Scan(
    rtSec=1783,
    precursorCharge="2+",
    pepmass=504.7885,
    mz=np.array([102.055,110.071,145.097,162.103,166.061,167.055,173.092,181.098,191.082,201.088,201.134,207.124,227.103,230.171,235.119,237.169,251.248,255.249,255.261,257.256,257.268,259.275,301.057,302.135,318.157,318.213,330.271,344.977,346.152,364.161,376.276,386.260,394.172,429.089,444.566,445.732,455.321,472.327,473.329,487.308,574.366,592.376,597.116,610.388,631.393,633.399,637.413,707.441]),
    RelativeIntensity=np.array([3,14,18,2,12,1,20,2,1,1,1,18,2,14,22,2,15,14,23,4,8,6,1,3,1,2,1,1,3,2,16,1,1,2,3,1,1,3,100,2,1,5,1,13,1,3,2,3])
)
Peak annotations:
ion	m/z
y_2	473.329
int PH	235.119
b_2	173.092
int PH-CO	207.124
a_2	145.097
y_1	376.276
imm H	110.071
intact tag	230.171
y_3	610.388
y_3-H2O	592.376
imm E	102.055
b_3	302.135
int EPH-H2O	346.152
y_4	707.441
int EP	227.103
int EPH	364.161
int AE	201.088
y_2-H2O	455.321
Proposed sequence: TAEPHPK(+229.16) [probable, 95%]
Modifications: a TMT 6/10/11-plex tag on K7; Chemical formula: C42[13C]4H74N11[15N]O13; Monoisotopic mass: 1007.5603 Da; Explained intensity: 68%; Observed mass: 1007.562 Da; Order not shown by the fragments: T1-A2

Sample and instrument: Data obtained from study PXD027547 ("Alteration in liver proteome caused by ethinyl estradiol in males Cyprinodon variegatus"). Material from Cyprinodon variegatus was analysed. Recorded for this sample: run type: fraction series; material: liver; sex: male; TMT mix: 5 ethinyl estradiol 100 ng/L pools and 5 solvent control (DMSO) pools; time: 7 days exposure. Digest: trypsin. Measurements were performed with LTQ Orbitrap Elite as the instrument.